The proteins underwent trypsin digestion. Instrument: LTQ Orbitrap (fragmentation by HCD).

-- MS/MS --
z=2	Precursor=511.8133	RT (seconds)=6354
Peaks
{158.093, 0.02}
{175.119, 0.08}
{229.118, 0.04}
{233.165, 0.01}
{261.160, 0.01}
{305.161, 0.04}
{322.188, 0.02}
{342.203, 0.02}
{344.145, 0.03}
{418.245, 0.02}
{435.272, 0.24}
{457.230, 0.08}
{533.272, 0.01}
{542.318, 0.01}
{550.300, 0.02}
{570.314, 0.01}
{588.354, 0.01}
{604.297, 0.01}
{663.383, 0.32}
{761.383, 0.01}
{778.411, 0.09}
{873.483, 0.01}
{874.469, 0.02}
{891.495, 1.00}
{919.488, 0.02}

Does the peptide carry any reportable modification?
Yes. Reportable: a deuterated dimethyl label on the N-terminus.

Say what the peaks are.
175.119 → y1
322.188 → y2
435.272 → y3
550.300 → y4
663.383 → y5
778.411 → y6
891.495 → y7
588.354 → b5
158.093 → y1-17
305.161 → y2-17
418.245 → y3-17
533.272 → y4-17
761.383 → y6-17
873.483 → y7-18
874.469 → y7-17
229.118 → int LD
233.165 → int LF-28
261.160 → int LF
342.203 → int LDL
344.145 → int DLD
457.230 → int LDLD

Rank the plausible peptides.
(+32.06)-VLDLDLFR
Est. probability: 0.90
Also possible: nothing close